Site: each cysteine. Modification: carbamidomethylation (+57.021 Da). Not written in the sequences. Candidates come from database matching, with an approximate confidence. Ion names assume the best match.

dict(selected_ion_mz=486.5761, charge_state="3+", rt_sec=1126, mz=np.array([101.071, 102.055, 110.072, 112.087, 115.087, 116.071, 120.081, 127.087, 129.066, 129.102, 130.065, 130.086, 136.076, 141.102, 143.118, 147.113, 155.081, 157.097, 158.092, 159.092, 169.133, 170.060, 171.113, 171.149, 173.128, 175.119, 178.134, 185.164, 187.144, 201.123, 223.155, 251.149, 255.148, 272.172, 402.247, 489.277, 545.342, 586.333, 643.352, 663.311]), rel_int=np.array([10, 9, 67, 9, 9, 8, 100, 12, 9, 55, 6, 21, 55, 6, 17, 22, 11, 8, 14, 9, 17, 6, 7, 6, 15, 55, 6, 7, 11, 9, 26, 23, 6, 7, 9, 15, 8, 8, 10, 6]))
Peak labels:
| m/z | ion |
|---|---|
| 120.081 | immonium F |
| 110.072 | immonium H |
| 175.119 | y1+ |
| 223.155 | a2+ |
| 251.149 | b2+ |
| 143.118 | internal-GL-CO |
| 173.128 | internal-IS-CO |
| 489.277 | y5+ |
| 158.092 | y1-NH3+ |
| 127.087 | internal-GP-CO |
| 155.081 | internal-GP |
| 643.352 | y7+ |
| 102.055 | immonium E |
| 201.123 | internal-IS |
| 402.247 | y4+ |
| 112.087 | immonium R-NH3 |
| 586.333 | y6+ |
| 171.113 | internal-GL |
Proposed peptide: HISENSFGPSGGLR, strong
Modifications: none; Mass error: +0.4 ppm; Share of listed intensity explained: 58%; Protein match: Tyrosine-protein phosphatase non-receptor type 13 (PTPN13, Q12923); Location: 1227-1240; Observed mass: 1456.706 Da; Order not shown by the fragments: H1-I2, S3-F7, G11-L13

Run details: Sample organism: Homo sapiens. The sample: material: urinary exosomes. Digested with trypsin. The fragmentation method was HCD.